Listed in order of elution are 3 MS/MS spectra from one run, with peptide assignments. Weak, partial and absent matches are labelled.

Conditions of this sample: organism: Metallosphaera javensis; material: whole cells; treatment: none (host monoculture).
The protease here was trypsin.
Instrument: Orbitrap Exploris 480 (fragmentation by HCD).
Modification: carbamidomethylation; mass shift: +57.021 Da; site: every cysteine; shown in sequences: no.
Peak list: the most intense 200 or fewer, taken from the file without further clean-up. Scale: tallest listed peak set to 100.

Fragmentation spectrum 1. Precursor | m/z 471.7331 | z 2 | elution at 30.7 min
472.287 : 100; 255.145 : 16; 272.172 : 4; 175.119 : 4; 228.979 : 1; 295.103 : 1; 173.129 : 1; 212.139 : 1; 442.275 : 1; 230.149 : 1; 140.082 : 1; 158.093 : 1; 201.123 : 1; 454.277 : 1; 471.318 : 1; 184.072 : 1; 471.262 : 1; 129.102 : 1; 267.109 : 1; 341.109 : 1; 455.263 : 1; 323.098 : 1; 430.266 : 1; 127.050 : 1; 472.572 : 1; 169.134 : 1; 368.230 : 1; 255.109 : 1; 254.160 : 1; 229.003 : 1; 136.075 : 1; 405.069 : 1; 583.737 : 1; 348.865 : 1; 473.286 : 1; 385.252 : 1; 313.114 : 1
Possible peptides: no peptide assigned

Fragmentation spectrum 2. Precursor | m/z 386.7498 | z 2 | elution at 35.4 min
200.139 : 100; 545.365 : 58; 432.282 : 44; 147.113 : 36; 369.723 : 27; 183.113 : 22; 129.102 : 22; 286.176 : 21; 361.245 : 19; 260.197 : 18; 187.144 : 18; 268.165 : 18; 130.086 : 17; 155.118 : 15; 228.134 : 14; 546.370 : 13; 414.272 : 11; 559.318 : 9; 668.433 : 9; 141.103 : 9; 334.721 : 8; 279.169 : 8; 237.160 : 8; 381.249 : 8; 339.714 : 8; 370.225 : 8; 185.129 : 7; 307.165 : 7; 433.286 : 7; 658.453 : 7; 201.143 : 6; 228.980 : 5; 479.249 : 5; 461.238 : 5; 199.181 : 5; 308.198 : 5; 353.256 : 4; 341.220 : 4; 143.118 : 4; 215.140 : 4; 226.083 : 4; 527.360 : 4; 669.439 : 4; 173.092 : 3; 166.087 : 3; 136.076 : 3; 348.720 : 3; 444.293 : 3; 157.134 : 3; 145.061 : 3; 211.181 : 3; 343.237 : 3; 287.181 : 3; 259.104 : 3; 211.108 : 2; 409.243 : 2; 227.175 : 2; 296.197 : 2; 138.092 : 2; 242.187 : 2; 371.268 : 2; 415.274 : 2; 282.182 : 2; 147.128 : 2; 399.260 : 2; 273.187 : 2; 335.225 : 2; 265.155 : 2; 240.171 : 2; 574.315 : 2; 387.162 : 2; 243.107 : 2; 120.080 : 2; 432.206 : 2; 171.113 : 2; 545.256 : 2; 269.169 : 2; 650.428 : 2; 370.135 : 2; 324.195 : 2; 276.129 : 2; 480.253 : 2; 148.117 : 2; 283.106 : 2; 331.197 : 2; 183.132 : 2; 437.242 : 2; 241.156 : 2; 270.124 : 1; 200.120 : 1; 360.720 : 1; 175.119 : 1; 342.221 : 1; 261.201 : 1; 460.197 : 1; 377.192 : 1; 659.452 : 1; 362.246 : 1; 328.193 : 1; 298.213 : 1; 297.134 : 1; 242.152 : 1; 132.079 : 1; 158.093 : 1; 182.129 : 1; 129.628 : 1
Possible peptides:
* NLLATIK, probability 0.95
Precursor mass error: -0.5 ppm; Share of listed intensity explained: 65%
Fragment assignments: 129.102 y1-H2O; 130.086 y1-NH3; 147.113 y1; 148.117 y1 isotope; 157.134 int LA-CO; 173.092 int AT; 185.129 int LA; 187.144 int TI-CO; 199.181 int LL-CO; 200.139 a2; 201.143 a2 isotope; 211.108 b2-NH3; 215.140 int TI; 227.175 int LL; 228.134 b2; 242.187 y2-H2O; 260.197 y2; 261.201 y2 isotope; 268.165 int LAT-H2O; 269.169 int LAT-H2O isotope; 273.187 y5²⁺; 286.176 int LAT; 287.181 int LAT isotope; 298.213 int LLA; 324.195 b3-NH3; 341.220 b3; 342.221 b3 isotope; 343.237 y3-H2O; 361.245 y3; 362.246 y3 isotope; 399.260 int LLAT; 414.272 y4-H2O; 415.274 y4-H2O isotope; 432.282 y4; 433.286 y4 isotope; 527.360 y5-H2O; 545.365 y5; 546.370 y5 isotope; 658.453 y6; 659.452 y6 isotope

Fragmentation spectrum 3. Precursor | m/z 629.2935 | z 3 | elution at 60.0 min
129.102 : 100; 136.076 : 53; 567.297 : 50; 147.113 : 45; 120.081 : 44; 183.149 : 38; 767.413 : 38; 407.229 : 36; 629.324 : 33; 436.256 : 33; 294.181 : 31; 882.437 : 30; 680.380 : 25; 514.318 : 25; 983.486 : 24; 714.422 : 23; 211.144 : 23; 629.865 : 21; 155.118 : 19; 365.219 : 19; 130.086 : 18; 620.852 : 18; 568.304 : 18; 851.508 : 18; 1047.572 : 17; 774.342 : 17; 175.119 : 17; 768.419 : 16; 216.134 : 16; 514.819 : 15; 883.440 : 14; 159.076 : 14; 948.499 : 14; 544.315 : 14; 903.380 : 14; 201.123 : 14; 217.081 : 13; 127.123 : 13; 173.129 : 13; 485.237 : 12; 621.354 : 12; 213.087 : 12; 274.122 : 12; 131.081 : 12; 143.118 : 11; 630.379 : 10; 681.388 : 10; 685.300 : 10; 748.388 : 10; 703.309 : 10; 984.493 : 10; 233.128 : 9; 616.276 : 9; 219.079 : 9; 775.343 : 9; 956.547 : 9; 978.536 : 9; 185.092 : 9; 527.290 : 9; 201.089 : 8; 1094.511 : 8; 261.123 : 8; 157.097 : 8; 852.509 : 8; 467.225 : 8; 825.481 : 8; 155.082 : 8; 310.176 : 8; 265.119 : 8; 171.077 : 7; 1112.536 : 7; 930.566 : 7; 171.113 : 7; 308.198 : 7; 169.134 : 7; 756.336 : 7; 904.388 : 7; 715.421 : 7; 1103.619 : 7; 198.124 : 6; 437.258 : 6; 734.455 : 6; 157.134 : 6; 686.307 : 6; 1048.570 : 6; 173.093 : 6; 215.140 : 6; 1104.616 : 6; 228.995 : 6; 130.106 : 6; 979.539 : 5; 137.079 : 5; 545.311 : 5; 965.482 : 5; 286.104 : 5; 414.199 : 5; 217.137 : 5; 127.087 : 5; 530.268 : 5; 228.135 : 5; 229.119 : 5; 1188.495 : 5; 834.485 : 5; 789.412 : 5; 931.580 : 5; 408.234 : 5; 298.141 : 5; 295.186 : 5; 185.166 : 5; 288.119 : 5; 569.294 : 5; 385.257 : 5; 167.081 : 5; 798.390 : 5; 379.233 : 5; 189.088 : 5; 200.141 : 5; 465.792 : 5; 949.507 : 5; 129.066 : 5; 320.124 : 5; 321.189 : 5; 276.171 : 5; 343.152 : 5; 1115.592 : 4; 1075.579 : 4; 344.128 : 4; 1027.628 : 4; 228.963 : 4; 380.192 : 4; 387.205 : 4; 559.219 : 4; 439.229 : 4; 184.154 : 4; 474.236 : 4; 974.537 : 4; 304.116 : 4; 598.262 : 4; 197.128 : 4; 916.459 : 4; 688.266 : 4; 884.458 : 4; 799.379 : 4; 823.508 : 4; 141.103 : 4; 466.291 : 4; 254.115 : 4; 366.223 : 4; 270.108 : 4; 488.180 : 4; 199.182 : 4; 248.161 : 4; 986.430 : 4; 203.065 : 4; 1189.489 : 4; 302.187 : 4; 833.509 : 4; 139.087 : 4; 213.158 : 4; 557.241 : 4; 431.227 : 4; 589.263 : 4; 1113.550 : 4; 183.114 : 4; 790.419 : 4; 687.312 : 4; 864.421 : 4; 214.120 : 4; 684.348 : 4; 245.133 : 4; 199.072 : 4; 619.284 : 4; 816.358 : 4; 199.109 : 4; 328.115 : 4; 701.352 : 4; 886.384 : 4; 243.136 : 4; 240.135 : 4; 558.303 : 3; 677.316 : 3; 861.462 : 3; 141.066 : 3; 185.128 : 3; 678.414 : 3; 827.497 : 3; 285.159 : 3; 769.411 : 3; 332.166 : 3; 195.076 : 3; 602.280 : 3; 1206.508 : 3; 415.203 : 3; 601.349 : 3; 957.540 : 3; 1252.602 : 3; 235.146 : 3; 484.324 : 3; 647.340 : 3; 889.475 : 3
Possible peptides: none found